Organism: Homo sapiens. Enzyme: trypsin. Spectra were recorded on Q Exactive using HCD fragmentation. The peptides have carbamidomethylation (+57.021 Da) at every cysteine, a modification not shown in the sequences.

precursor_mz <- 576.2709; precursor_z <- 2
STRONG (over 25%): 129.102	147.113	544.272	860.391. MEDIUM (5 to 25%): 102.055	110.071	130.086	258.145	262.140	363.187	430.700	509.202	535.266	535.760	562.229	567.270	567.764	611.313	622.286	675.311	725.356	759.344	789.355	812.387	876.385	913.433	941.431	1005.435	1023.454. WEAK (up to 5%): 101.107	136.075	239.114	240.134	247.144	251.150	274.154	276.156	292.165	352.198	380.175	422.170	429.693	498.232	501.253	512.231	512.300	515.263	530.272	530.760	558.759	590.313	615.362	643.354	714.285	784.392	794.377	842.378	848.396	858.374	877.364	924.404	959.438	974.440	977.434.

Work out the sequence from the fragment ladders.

At charge 2+, a precursor m/z of 576.2709 gives a neutral mass of 1150.527 Da.

Stepping through the y ions from the C-terminus, beginning from water plus a proton (19.018):
y1 147.113: +128.095 = K
y2 276.156: +129.043 = E
y3 363.187: +87.031 = S
y5 590.313: +227.126 = tentatively A + R, or L/I + N, or Q + V, order unknown
y7 848.396: +258.083 = a gap consistent with E + E
End of the y ladder to MH+: 303.14 = tentatively M(+15.99) + R, order unknown

Here is the b series, read from the N-terminus and starting from a proton (1.007):
b? 562.229: +561.222 = unidentified residues
b? 675.311: +113.082 = L/I
b? 789.355: +114.044 = N
b? 876.385: +87.030 = S
b? 1005.435: +129.050 = E
Delta mass, final b ion to full peptide (MH+ minus water): 128.09 = K

Reading, N- to C-terminus: <gap 303.14><gap 258.083>LNSEK (unresolved stretches are given as masses). L stands for leucine or isoleucine, which have the same mass.

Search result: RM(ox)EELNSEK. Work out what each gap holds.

The gap of 303.14 is RM(ox), calculated 303.137.
The gap of 258.083 is EE, calculated 258.085.
Whole peptide: calculated 1150.529 Da, measured 1150.527.

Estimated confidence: 99%
Fragment assignments: imm K (101.107), imm E (102.055), y1-18 (129.102), y1-17 (130.086), y1 (147.113), y2-18 (258.145), y2 (276.156), y3 (363.187), b7-18^2 (429.693), b4-64 (498.232), p-64^2 (544.272), b4 (562.229), p-18^2 (567.270), y5 (590.313), b5-64 (611.313), b5 (675.311), b6-64 (725.356), b6 (789.355), b7-64 (812.387), y7 (848.396), b7-18 (858.374), b7 (876.385), b8-64 (941.431), a8 (977.434), b8 (1005.435)